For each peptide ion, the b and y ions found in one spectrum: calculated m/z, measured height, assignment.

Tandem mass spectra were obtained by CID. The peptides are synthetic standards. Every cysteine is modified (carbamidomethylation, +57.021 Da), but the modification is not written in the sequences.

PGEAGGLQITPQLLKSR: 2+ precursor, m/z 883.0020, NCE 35
262.1510  2 "y2",
284.1241  5 "b3",
355.1612  8 "b4",
390.2459  9 "y3",
412.1827  3 "b5",
469.2041  5 "b6",
471.7902  1 "y8 2+",
503.3300  11 "y4",
528.3322  1 "y9 2+",
582.2882  15 "b7",
592.3615  1 "y10 2+",
616.4141  8 "y5",
648.9036  5 "y11 2+",
677.4142  4 "y12 2+",
705.9250  10 "y13 2+",
710.3468  23 "b8",
741.4435  24 "y14 2+",
744.4727  4 "y6",
752.4301  5 "b15 2+",
795.9461  9 "b16 2+",
805.9648  16 "y15 2+",
823.4308  31 "b9",
834.4756  11 "y16 2+",
841.5254  100 "y7",
924.4785  21 "b10",
942.5731  93 "y8",
1021.5313  2 "b11",
1055.6571  54 "y9",
1149.5898  4 "b12",
1183.7157  58 "y10",
1262.6740  6 "b13",
1296.7998  12 "y11",
1353.8213  11 "y12",
1375.7579  8 "b14",
1410.8428  16 "y13",
1481.8799  5 "y14",
1503.8529  10 "b15",
1590.8850  3 "b16"

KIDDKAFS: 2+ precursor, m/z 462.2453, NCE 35
242.1863  7 "b2",
253.1183  18 "y2",
357.2133  14 "b3",
409.7240  100 "b7 2+",
452.2504  11 "y4",
472.2402  16 "b4",
567.2773  20 "y5",
600.3351  16 "b5",
671.3723  16 "b6",
682.3043  64 "y6",
795.3883  57 "y7",
818.4407  5 "b7"

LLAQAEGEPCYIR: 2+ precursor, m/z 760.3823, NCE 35
227.1754  1 "b2",
288.2030  5 "y2",
298.2125  2 "b3",
426.2711  3 "b4",
451.2664  3 "y3",
497.3082  5 "b5",
547.7504  1 "y9 2+",
611.2970  6 "y4",
626.3508  10 "b6",
647.2982  16 "y11 2+",
683.3723  3 "b7",
703.8403  3 "y12 2+",
708.3497  100 "y5",
812.4149  22 "b8",
837.3923  12 "y6",
894.4138  46 "y7",
1023.4564  29 "y8",
1069.4983  2 "b10",
1094.4935  24 "y9",
1222.5521  4 "y10",
1232.5616  3 "b11",
1293.5892  4 "y11",
1345.6456  5 "b12"